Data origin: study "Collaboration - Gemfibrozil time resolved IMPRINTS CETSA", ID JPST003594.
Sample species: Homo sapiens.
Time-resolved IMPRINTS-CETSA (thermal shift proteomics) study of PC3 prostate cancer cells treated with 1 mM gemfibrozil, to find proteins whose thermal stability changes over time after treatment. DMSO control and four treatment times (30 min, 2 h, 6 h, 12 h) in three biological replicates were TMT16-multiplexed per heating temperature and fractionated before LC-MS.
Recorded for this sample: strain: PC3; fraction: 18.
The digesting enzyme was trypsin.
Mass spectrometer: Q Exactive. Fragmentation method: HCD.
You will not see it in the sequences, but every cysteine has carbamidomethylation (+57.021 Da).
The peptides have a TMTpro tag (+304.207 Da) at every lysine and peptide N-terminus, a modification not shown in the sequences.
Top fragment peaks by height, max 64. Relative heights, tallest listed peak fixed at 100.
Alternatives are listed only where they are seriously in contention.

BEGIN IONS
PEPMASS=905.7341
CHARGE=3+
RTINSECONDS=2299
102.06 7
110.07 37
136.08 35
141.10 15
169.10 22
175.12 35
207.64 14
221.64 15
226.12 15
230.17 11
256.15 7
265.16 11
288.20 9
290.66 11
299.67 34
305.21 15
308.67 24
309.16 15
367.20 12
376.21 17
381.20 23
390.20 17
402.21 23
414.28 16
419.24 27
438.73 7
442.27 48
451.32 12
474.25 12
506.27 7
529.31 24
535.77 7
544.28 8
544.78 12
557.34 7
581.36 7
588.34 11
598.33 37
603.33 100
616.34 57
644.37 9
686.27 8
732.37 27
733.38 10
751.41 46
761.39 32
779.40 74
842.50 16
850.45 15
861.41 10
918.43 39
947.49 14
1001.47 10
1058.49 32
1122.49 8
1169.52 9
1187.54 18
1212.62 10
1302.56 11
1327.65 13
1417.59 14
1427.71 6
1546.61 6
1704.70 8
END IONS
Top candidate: HSSYPAGTEDDEGM(+15.99)GEEPSPFR
ID confidence: high
Monoisotopic mass: 2714.1727 Da; Precursor error: +2.9 ppm; Share of listed intensity explained: 81%; Backbone bonds with an ion: 14 of 21; Source protein: Bcl2-associated agonist of cell death (BAD, Q92934); Location: 73-94; Protein's organism: Homo sapiens; Neutral mass: 2714.180 Da; Order taken from the database: G7-E12, G13-M14, P20-F21
Peak assignments: 175.12 -> y1, 419.24 -> y3, 506.27 -> y4, 603.33 -> y5, 732.37 -> y6, 861.41 -> y7, 918.43 -> y8, 1122.49 -> y10, 442.27 -> b1, 221.64 -> b1(2+), 529.31 -> b2, 265.16 -> b2(2+), 616.34 -> b3, 308.67 -> b3(2+), 779.40 -> b4, 390.20 -> b4(2+), 438.73 -> b5(2+), 947.49 -> b6, 474.25 -> b6(2+), 402.21 -> y3-17, 1001.47 -> y9-64, 1058.49 -> y10-64, 1187.54 -> y11-64, 1302.56 -> y12-64, 1417.59 -> y13-64, 1704.70 -> y16-64, 256.15 -> b2-18(2+), 598.33 -> b3-18, 299.67 -> b3-18(2+), 761.39 -> b4-18, 381.20 -> b4-18(2+), 544.28 -> b8-18(2+), 414.28 -> a1, 588.34 -> a3, 751.41 -> a4, 141.10 -> int. PA-28, 169.10 -> int. PA, 226.12 -> int. PAG, 102.06 -> Imm-E, 110.07 -> Imm-H, 136.08 -> Imm-Y, 305.21 -> cleaved tag